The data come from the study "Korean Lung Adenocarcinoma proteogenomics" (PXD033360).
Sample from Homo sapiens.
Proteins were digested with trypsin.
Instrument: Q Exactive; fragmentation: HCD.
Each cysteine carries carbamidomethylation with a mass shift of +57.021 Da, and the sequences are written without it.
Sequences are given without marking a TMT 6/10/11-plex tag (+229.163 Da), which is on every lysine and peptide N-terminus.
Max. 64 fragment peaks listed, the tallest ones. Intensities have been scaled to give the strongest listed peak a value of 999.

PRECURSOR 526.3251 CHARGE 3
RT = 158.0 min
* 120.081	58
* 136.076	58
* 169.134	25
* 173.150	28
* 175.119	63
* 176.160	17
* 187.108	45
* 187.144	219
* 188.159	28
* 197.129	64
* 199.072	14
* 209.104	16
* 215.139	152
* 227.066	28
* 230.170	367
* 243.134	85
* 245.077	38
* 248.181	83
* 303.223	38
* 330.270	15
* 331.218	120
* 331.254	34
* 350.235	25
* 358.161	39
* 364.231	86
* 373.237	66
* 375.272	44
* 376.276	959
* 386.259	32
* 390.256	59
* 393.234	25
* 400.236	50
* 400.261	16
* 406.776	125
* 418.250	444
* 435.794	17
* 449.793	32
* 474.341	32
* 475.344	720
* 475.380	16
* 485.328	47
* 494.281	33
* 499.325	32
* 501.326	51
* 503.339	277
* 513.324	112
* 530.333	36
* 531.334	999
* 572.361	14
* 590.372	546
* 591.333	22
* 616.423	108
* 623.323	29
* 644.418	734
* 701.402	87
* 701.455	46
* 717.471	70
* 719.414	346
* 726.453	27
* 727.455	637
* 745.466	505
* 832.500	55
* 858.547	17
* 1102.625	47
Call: TSLLTLEDVK (confident)
Error: +2.9 ppm
Intensity explained: 86%
Bonds covered: 9 of 9
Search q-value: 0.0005
Protein: ATP-dependent RNA helicase DHX29 (DHX29, Q7Z478)
Neutral mass: 1575.953 Da
Order not fixed by the main ion series: none
Ion assignments: 531.334 b_3; 376.276 y_1; 644.418 b_4; 475.344 y_2; 727.455 b_5-18; 590.372 y_3; 745.466 b_5; 418.250 b_2; 230.170 intact tag; 719.414 y_4; 503.339 a_3; 187.144 internal LT-28; 215.139 internal LT; 331.218 b_1; 513.324 b_3-18; 616.423 a_4; 701.402 y_4-18; 243.134 internal LE; 717.471 a_5; 197.129 internal LT-18; 390.256 a_2; 832.500 y_5; 400.236 b_2-18; 1102.625 b_8; 358.161 internal LED; 303.223 a_1; 245.077 internal ED; 227.066 internal ED-18; 858.547 b_6; 572.361 y_3-18